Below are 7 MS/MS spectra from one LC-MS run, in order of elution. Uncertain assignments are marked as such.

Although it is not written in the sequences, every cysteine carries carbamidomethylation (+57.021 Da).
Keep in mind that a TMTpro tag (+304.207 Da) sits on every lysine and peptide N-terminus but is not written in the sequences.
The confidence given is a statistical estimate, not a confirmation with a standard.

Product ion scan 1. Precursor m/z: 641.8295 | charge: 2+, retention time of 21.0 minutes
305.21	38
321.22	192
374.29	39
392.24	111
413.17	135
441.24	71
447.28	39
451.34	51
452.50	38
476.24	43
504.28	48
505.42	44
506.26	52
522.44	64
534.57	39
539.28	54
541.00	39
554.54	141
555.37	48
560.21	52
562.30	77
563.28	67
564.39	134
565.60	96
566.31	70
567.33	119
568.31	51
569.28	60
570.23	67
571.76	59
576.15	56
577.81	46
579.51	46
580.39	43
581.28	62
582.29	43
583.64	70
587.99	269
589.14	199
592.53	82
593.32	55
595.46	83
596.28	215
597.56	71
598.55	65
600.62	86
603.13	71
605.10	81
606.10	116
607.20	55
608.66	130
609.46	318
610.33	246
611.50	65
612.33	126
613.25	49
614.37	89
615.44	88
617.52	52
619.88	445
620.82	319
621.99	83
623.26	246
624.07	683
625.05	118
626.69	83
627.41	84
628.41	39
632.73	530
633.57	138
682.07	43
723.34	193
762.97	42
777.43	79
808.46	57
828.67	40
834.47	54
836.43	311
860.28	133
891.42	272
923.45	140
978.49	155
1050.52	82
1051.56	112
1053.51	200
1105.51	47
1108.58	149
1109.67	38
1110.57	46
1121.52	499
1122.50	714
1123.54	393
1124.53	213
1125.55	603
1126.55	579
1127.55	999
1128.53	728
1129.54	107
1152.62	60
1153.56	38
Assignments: 447.28: y4, 560.21: y5, 777.43: y7, 834.47: y8, 891.42: y9, 392.24: b1, 506.26: b3, 723.34: b5, 836.43: b6, 923.45: b7, 1051.56: b8, 1108.58: b9, 632.73: precursor-H2O(2+), 1109.67: b9 iso1
Interpretation: SGGGCISQGR [90%]
Molecular formula: C44[13C]7H88N16[15N]2O18S
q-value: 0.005
Residues whose order the peaks leave open: G4-C5

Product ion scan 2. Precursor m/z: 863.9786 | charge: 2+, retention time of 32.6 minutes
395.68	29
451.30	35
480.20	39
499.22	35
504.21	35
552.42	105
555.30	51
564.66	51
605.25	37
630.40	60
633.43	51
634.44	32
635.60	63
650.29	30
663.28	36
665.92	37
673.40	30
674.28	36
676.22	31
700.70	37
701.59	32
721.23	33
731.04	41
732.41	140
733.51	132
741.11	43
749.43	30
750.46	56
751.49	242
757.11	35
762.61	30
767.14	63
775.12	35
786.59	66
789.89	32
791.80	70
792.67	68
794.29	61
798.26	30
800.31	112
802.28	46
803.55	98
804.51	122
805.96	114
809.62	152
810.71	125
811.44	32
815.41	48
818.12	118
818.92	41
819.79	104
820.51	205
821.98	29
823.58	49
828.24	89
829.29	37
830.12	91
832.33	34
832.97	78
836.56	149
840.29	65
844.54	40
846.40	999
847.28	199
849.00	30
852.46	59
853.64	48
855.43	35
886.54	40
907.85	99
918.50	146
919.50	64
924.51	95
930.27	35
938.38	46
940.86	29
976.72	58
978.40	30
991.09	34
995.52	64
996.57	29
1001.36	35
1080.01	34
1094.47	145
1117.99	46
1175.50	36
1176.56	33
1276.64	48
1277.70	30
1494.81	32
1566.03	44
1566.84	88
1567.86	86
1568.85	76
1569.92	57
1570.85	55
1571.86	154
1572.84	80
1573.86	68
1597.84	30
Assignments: 451.30: y1, 552.42: y2, 809.62: y4, 924.51: y5, 995.52: y6, 633.43: b3, 732.41: b4, 803.55: b5, 918.50: b6, 919.50: b6 iso1, 996.57: y6 iso1
Interpretation: QAEVAN[Deamidated]QETK [99%]
Molecular formula: C61[13C]14H125N15[15N]4O26
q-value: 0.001
Residues whose order the peaks leave open: Q1-E3, Q7-E8

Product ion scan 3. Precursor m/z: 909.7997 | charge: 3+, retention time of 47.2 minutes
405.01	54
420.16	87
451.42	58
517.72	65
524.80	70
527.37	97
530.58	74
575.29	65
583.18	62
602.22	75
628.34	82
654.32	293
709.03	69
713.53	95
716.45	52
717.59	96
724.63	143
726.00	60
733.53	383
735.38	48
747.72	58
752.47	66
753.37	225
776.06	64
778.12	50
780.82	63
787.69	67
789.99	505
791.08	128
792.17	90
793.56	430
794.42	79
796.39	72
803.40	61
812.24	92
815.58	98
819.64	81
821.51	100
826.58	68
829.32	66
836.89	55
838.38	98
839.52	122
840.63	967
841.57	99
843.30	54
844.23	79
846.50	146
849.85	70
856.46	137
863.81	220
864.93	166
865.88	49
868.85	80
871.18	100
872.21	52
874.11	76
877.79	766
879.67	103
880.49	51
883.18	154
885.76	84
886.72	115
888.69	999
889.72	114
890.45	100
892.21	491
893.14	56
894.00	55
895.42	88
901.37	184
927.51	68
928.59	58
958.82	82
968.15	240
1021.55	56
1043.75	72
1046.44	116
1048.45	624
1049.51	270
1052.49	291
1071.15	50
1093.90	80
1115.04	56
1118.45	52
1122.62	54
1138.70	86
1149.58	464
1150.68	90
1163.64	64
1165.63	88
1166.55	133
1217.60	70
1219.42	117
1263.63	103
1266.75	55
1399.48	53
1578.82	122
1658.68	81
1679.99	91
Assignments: 451.42: y1, 1578.82: y11, 789.99: y11(2+), 1048.45: y16(2+), 1263.63: b9, 839.52: b12(2+), 1138.70: b18(2+), 1217.60: y8-H2O
Interpretation: GLRCDGNADDIWTASQNPK as its M+1 isotope [45%]; else other [55%]

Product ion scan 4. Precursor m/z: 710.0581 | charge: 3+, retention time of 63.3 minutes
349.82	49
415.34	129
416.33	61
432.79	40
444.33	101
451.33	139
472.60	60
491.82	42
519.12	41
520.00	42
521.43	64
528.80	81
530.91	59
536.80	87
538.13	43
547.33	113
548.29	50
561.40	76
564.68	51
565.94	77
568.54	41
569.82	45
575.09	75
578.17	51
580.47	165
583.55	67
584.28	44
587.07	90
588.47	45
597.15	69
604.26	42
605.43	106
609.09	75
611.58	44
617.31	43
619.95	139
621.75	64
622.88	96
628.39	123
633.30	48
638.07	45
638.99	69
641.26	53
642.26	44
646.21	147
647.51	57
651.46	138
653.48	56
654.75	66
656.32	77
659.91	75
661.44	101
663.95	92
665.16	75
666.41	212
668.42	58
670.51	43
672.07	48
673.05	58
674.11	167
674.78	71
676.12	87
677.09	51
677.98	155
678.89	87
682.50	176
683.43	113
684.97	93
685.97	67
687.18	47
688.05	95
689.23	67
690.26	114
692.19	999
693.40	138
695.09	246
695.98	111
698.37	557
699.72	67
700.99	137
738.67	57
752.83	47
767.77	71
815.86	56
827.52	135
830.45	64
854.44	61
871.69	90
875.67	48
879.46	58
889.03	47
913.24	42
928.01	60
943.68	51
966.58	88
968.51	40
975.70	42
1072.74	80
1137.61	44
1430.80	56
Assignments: 444.33: y4, 698.37: y6, 827.52: y7, 528.80: y9(2+), 547.33: b2, 830.45: b5, 943.68: b6, 1072.74: b7, 536.80: b7(2+), 651.46: b9(2+), 1430.80: b10, 871.69: b13(2+), 928.01: b14(2+), 548.29: b2 iso1
Interpretation: LEPGELETQEPR[Deamidated]GLVR [90%]
Molecular formula: C86[13C]7H155N23[15N]2O31
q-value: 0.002
Residues whose order the peaks leave open: L1-E2, P3-E5, T8-Q9, P11-R12, V15-R16

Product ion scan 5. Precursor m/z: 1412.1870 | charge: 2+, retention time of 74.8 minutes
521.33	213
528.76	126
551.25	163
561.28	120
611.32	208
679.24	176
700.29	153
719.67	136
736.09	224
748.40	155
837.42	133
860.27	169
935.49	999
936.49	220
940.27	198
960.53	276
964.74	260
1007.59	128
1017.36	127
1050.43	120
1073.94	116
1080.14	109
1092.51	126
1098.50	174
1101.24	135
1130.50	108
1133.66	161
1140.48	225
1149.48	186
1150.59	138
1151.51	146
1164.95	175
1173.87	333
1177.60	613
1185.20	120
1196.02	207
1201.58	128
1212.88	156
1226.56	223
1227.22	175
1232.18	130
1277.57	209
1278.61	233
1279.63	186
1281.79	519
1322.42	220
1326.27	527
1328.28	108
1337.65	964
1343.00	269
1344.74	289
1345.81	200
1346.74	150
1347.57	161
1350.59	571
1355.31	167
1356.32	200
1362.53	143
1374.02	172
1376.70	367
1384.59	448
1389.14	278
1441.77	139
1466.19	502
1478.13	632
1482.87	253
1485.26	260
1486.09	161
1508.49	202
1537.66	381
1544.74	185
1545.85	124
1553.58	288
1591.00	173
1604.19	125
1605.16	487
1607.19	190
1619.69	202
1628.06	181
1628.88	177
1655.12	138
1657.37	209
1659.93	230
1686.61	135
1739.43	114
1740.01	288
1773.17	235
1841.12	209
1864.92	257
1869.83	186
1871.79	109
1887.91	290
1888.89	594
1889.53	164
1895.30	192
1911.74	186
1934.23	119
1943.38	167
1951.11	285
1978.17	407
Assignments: no ion series assigned
Interpretation: no reliable match

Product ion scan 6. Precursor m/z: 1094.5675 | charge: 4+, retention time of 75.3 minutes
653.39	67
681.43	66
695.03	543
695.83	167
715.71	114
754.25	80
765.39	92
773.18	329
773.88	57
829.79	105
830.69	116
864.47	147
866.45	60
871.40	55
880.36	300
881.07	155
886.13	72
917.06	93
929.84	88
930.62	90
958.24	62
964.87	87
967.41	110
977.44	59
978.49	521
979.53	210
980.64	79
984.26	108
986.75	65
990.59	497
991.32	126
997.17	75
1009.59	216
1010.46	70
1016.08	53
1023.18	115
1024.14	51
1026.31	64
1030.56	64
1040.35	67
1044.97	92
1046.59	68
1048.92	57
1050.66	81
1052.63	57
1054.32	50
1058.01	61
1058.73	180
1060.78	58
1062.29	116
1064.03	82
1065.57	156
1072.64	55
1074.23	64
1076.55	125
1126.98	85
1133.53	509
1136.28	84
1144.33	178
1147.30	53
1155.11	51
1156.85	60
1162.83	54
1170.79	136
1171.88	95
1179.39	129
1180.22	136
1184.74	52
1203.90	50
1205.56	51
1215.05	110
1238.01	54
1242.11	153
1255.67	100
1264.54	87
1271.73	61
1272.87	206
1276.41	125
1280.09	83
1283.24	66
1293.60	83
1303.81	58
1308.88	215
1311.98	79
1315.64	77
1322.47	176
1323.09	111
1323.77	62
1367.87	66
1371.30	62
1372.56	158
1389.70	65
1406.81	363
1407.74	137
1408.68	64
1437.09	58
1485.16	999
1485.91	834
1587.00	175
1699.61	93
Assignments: 653.39: y3, 1315.64: y6, 880.36: y10(2+), 1144.33: y15(2+), 1323.09: y19(2+), 1372.56: y20(2+), 1485.16: y22(2+), 990.59: y22(3+), 1699.61: y26(2+), 1133.53: y26(3+), 765.39: b4, 864.47: b5, 978.49: b6, 1009.59: b16(2+), 1044.97: b17(2+), 1308.88: b22(2+), 1389.70: b10-NH3, 1406.81: b10 or b24-H2O(2+), 979.53: b6 iso1
Interpretation: ETTEVNPETTPEVTNAALDEAVTIDN[Deamidated]DKDTTK [85%]; else other [15%]
Molecular formula: C167[13C]21H307N39[15N]6O72
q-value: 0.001
Residues whose order the peaks leave open: E1-E4, P7-T10, P11-E12, T14-A16, L18-V22, T23-N26, D27-D29, T30-K32

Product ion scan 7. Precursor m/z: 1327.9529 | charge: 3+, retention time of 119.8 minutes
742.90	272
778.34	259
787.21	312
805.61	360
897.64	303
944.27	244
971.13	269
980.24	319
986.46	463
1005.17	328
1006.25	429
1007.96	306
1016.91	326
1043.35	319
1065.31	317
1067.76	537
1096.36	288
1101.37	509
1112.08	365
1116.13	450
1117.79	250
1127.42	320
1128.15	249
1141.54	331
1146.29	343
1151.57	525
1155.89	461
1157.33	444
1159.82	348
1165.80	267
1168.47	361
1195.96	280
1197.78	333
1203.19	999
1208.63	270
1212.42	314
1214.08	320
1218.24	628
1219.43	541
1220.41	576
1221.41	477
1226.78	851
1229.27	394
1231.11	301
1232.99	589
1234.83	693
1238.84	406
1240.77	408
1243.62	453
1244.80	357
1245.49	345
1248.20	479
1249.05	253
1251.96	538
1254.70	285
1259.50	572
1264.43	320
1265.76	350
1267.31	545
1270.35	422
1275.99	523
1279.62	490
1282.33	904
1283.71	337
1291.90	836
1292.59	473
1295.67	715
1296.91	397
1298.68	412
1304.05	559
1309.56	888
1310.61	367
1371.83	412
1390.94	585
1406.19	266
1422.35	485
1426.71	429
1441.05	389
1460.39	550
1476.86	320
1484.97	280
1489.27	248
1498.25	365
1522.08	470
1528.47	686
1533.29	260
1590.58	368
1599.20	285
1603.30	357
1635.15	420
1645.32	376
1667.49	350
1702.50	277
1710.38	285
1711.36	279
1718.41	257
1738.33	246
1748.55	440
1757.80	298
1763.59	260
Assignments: 1291.90: y22(2+), 1067.76: b16(2+), 1096.36: b17(2+)
Interpretation: TNICYLSFPDSNSGCLGDTQFCFRFRQSSGR [25%]; else EGLELPPEGVYMVQPQGCSDEEDHAEEP[Oxidation]SK as its M+1 isotope [15%]; else other [60%]

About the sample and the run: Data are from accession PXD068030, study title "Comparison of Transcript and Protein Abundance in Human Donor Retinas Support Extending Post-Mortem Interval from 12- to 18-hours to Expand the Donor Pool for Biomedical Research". Sample origin: Homo sapiens. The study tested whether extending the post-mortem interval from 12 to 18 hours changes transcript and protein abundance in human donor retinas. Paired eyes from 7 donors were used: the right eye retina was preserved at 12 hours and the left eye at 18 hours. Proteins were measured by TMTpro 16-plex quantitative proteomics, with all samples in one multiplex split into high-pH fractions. Digestion of the proteins employed trypsin. Spectra were recorded on Orbitrap Eclipse using CID fragmentation. Fragment tolerance: 0.5 m/z.